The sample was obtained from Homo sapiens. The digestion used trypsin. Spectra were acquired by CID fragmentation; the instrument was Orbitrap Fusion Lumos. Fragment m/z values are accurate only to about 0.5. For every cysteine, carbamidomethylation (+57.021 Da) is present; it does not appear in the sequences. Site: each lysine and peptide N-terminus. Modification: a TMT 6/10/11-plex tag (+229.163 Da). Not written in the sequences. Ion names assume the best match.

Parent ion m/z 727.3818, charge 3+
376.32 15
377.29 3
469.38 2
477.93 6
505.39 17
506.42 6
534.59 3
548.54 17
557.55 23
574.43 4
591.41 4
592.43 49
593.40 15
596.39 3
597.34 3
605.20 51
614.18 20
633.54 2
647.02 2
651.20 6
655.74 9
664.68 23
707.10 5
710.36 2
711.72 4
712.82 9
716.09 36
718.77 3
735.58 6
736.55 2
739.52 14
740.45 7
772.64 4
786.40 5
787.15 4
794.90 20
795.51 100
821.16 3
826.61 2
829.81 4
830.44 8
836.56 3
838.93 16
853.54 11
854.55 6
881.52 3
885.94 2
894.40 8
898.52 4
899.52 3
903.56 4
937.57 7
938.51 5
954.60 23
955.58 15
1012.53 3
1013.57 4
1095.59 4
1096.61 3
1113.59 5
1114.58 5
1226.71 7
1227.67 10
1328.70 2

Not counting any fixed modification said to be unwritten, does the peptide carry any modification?
Nope.

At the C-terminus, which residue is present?
K, lysine.

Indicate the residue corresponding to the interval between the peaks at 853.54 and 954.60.
It works out to 101.06, which fits threonine (T) (residue mass 101.05).

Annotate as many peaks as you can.
  376.32 y1
  505.39 y2
  592.43 y3
  739.52 y4
  853.54 y5
  954.60 y6
  477.93 y6 2+
  534.59 y7 2+
  735.58 b4
  898.52 b5
  1012.53 b6
  1113.59 b7
  557.55 b7 2+
  1226.71 b8
  614.18 b8 2+
  664.68 b9 2+
  794.90 b11 2+
  574.43 y3-H2O
  937.57 y6-NH3
  881.52 b5-NH3
  1095.59 b7-H2O
  548.54 b7-H2O 2+
  605.20 b8-H2O 2+
  377.29 y1 M+1
  506.42 y2 M+1
  593.40 y3 M+1
  736.55 b4 M+1
  740.45 y4 M+1
  854.55 y5 M+1
  955.58 y6 M+1

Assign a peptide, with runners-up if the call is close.
NDLYYNTITNFSEK [99%]